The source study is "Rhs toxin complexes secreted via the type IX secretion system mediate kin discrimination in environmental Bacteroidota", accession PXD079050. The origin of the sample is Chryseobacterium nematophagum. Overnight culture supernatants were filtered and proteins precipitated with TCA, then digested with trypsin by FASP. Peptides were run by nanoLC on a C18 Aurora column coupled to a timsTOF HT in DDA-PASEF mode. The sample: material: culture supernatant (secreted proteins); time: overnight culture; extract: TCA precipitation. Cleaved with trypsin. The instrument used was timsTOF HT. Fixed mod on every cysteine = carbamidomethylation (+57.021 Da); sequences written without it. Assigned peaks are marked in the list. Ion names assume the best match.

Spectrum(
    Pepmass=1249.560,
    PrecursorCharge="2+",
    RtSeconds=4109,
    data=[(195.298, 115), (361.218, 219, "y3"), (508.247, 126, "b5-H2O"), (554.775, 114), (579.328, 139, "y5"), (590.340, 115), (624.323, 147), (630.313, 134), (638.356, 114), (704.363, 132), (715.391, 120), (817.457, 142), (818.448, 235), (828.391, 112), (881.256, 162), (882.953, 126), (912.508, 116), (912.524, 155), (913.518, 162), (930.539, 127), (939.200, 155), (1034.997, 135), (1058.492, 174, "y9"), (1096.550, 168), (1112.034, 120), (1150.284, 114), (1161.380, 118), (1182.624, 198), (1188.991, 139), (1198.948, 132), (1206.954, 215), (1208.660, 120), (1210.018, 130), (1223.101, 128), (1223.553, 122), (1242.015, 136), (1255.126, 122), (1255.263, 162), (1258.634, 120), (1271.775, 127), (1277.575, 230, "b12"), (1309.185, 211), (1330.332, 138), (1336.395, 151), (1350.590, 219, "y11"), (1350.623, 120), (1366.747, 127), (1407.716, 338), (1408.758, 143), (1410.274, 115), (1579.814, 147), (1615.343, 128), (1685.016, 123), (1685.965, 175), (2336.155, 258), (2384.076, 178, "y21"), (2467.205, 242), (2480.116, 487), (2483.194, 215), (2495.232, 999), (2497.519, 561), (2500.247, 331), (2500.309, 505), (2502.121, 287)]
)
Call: NPNSIMYSGALEYSYDNAFSVR
Confidence: 0.90
PTMs: none
Explained intensity: 11%
Bonds covered: 6 of 21
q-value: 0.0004
Protein's organism: Chryseobacterium nematophagum
Neutral mass: 2497.105 Da
Order not fixed by the main ion series: P2-L11, S14-N17, A18-F19, S20-R22